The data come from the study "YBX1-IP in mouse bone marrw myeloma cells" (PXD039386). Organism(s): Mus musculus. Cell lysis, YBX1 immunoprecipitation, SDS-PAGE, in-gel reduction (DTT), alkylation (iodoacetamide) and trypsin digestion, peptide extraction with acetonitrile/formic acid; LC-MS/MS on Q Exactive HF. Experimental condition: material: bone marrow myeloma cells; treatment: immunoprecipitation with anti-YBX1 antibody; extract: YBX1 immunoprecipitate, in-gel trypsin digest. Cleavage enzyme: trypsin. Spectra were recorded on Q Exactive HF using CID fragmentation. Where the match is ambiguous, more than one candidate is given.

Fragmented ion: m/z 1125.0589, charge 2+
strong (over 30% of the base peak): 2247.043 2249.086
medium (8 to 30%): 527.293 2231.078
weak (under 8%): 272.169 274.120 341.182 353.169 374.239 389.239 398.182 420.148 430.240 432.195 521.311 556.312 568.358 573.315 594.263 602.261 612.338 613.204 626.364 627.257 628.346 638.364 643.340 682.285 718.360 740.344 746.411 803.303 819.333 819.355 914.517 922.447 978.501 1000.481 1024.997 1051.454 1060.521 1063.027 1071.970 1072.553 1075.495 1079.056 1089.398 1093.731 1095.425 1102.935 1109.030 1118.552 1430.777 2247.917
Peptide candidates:
#1 [Carbamidomethyl]-TC[Carbamidomethyl]LSEGNPYVSSALSVPASPR (possible)
Labelled peaks:
272.169  y2 +PR
430.240  y4 +AS
527.293  y5 +P
626.364  y6 +V
1430.777  y14
432.195  b3 +[Carbamidomethyl]-TC[Carbamidomethyl]L
819.333  b7
2249.086  precursor